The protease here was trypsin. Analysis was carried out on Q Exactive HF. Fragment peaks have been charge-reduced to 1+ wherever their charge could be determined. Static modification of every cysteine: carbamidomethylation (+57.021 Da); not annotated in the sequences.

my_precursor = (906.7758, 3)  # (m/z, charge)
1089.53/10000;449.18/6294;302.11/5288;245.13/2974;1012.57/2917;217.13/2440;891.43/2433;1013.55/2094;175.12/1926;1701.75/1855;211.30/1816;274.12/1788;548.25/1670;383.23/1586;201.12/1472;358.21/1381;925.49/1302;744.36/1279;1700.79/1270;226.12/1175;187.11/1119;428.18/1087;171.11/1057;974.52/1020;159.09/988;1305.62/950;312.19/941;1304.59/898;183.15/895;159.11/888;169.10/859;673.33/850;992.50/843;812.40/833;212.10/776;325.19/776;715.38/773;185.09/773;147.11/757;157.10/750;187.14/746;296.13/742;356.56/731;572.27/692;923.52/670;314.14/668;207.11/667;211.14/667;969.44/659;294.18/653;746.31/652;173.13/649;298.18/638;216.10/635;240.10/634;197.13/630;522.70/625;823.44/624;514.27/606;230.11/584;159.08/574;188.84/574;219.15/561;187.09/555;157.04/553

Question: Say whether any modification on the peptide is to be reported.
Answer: Negative.

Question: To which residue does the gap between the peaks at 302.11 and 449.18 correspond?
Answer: Taking the difference yields 147.07, in agreement with phenylalanine (F), residue mass 147.07.

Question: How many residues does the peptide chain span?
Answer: It has 23 residues.

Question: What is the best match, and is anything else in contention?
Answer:
  DWFVLPFLPSPDTNPTFATYFSR | 0.99

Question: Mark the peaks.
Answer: 157.10 = int PS-CO | 159.09 = W immonium | 175.12 = y1+ | 183.15 = int LP-CO | 185.09 = int PS | 211.14 = int LP | 212.10 = int NP | 216.10 = int TN | 245.13 = y2-NH3+ | 274.12 = a2+ | 298.18 = int LPS | 302.11 = b2+ | 358.21 = int LPF | 428.18 = int PDTN | 449.18 = b3+ | 548.25 = b4+ | 572.27 = y4+ | 673.33 = y5+ | 744.36 = y6+ | 891.43 = y7+ | 992.50 = y8+ | 1089.53 = y9+ | 1700.79 = y15+

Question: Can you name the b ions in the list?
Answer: b2, b3 and b4.

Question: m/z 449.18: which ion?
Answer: The peak at m/z 449.18 comes from b3+, that is, the first 3 residues (DWF), charge 1+.

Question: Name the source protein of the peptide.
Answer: WD repeat-containing protein 91 (Wdr91, A0A8C2MVL0), residues 127 to 149 (shared; other genes: 1).

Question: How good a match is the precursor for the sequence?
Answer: Calculated m/z: 906.7795; error: -4.1 ppm.